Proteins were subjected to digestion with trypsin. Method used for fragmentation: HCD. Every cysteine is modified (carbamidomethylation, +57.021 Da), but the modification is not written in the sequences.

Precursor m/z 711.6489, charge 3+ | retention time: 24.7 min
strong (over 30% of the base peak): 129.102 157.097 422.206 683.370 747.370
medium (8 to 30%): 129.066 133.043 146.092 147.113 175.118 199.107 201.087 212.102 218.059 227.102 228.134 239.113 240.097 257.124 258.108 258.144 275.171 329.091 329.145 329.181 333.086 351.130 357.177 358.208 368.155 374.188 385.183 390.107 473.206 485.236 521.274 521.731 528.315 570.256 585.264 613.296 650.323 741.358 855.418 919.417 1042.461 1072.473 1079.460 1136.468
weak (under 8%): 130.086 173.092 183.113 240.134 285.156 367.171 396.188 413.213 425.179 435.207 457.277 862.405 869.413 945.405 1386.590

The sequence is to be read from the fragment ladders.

The precursor at m/z 711.6489, charge 3+, has a neutral mass of 2131.925 Da.

Beginning at water plus a proton (19.018), read the y ions from the C-terminus:
y1 147.113: +128.095 = K
y2 275.171: +128.058 = Q
y3 422.206: +147.035 = M(+15.99)
y4 521.274: +99.068 = V
y5 650.323: +129.049 = E
y6 747.370: +97.047 = P
y7 862.405: +115.035 = D
y8 919.417: +57.012 = G
y9 1079.460: +160.043 = C(+57.02)
y10 1136.468: +57.008 = G
Gap between the last y ion and the whole peptide (MH+): 996.46 = a gap (residues unknown)

b ions read from the N-terminal end; the starting point is a proton (1.007):
b 157.097: +156.090 = a mass that would fit R, or G + V
b 228.134: +71.037 = A
b 357.177: +129.043 = E
b 485.236: +128.059 = Q
b 613.296: +128.060 = Q
b 741.358: +128.062 = Q
b 869.413: +128.055 = Q

Joining the ladders at b 869.413 and y 1136.468: 128.06 = Q

What the steps support is {156.090}AEQQQQQGCGDPEVM(ox)QK; they leave the rest open.

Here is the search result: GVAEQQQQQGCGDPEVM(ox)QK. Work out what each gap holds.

Gap 156.090 -> GV (156.090)
Its calculated mass is 2131.926 Da, and the precursor gives 2131.925.

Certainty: 0.99
Fragment ions: y6 (747.370) | a2 (129.102) | y6-CH4SO (683.370) | y3 (422.206) | b2 (157.097) | b3 (228.134) | int. QQ (257.124) | y6²⁺ (374.188) | int. EQ-H2O (240.097) | y4 (521.274) | y8 (919.417) | int. AE (201.087) | int. GC (218.059) | y8-CH4SO (855.418) | y2 (275.171) | y10 (1136.468) | int. PE (227.102) | int. CGD (333.086) | y1 (147.113) | y10-CH4SO (1072.473) | int. GCGD (390.107) | a4 (329.181) | b6 (613.296) | int. PEVM(ox) (473.206) | int. QQQ (385.183) | int. PE-CO (199.107) | y3-CH4SO (358.208) | int. EQ (258.108) | b5 (485.236) | immonium C(cam) (133.043) | int. AEQ (329.145) | y9 (1079.460) | b7 (741.358) | y5 (650.323) | b4 (357.177) | y2-NH3 (258.144) | y1-NH3 (130.086) | b8 (869.413) | y4-CH4SO (457.277) | int. AE-CO (173.092) | y7 (862.405)